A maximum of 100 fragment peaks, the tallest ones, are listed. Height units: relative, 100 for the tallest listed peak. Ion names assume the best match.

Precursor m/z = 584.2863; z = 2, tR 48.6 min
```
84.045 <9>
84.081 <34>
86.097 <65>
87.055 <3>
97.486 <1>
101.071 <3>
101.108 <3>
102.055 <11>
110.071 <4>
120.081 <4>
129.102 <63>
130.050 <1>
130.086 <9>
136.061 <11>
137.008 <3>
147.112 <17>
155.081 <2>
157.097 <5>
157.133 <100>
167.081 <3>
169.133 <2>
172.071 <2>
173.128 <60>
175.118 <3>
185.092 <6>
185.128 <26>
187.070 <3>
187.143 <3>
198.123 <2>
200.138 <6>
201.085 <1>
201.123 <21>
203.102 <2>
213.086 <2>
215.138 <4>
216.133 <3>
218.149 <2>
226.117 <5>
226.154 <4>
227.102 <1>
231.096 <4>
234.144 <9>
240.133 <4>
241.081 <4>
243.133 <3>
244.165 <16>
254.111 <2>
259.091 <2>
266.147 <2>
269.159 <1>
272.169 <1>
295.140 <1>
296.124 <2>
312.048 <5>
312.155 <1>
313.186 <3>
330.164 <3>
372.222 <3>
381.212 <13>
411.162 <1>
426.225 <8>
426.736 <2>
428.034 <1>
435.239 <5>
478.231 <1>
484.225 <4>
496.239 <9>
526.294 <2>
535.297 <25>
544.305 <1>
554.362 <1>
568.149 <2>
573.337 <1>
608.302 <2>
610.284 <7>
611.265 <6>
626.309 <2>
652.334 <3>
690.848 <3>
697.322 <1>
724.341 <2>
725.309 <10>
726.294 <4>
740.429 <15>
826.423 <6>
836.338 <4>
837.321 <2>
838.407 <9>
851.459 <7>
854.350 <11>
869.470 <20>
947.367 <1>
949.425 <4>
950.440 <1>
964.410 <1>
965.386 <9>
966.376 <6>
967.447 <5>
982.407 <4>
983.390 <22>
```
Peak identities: y1 147.11 | y2 244.17 | y3 411.16 | y7 838.41 | y8 967.45 | y8++ 484.23 | b2 201.12 | b3 330.16 | y1-H2O 129.10 | y1-NH3 130.09 | y2-H2O 226.15 | y3-H3PO4 313.19 | y5-H3PO4 554.36 | y7-H3PO4 740.43 | y8-H3PO4 869.47 | y8-H3PO4++ 435.24 | b3-H2O 312.16 | b6-H2O 626.31 | b8-H3PO4 826.42 | a2 173.13 | p-H3PO4++ 535.30 | immonium E-H2O 84.05 | immonium K-NH3 84.08 | immonium L/I 86.10 | immonium K 101.11 | immonium E 102.06
Likeliest peptide: SLEGEKLS(ph)PK
Confidence in the match: very strong
Mods: phosphorylation on S8 | Molecular formula: C47H83N12O20P | Backbone bonds with an ion: 5 of 9 | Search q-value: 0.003 | Observed mass: 1166.558 Da

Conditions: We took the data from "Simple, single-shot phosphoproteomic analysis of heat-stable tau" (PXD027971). Organisms in this study: Macaca mulatta and Rattus norvegicus. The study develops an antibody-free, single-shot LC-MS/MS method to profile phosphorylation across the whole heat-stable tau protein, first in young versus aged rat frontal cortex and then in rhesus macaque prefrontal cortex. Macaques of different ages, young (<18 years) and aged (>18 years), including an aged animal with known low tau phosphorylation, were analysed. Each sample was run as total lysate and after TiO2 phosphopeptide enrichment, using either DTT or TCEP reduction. The sample: material: dorsolateral prefrontal cortex; time: 7 years of age; age group: young; extract: heat-stable fraction, TiO2 phosphopeptide enrichment. Enzymatic digestion was performed using trypsin. Instrument of acquisition: Q Exactive.